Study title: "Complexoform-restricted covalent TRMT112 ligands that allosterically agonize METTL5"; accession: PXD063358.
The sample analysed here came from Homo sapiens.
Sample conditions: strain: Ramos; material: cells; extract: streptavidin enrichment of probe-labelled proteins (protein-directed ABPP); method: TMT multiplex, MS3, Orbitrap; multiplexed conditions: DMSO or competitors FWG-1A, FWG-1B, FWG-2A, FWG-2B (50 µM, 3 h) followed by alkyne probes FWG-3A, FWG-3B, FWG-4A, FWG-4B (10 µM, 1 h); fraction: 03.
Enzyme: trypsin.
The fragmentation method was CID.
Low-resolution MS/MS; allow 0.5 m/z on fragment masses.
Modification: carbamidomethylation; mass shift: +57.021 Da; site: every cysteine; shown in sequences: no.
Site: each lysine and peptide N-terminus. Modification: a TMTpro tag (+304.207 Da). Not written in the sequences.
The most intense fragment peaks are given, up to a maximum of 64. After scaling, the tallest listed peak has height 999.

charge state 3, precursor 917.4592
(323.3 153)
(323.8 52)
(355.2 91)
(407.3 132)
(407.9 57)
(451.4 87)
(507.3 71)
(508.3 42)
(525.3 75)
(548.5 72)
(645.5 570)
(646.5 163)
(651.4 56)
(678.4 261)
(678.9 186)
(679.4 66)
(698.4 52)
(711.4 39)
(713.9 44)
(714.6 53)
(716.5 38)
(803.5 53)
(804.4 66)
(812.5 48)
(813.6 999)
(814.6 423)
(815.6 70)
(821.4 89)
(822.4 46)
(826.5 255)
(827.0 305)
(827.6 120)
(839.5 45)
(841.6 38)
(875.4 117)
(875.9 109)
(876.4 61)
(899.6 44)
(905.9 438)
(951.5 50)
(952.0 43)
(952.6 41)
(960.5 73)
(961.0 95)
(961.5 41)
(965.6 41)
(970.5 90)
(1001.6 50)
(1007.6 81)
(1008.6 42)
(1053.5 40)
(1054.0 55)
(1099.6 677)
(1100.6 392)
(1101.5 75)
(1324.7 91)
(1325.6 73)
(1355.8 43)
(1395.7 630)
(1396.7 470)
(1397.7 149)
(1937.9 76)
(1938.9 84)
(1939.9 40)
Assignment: YDEEEEPQAPQESTPAPPK - very strong, 99%
PTMs: only the fixed ones
Elemental formula: C108[13C]14H186N24[15N]4O43
Calculated monoisotopic mass: 2749.3580 Da
Precursor error: -0.8 ppm
Explained intensity: 67%
Bond coverage: 11 of 18
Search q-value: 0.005
Protein: ATP-dependent RNA helicase DDX39A (DDX39A, O00148)
Taxon: Homo sapiens
Peptide ends: one end was not made by the enzyme
Stretches of unproven order: Y1-E4, P7-Q8, P10-E12, S13-T14
Labelled peaks: y3^2 323.3 | y5^2 407.3 | y1 451.4 | y2 548.5 | y3 645.5 | y3 13C 646.5 | y10^2 678.4 | b9^2 698.4 | y11^2 713.9 | y4 716.5 | y5 813.6 | y5 13C 814.6 | y13^2 826.5 | b4 841.6 | b12^2 875.4 | b14-H2O^2 960.5 | b5 970.5 | y7 1001.6 | b16^2 1053.5 | b6 1099.6 | b6 13C 1100.6 | b8 1324.7 | b8 13C 1325.6 | y10 1355.8 | b9 1395.7 | b9 13C 1396.7 | b14 1937.9 | b14 13C 1938.9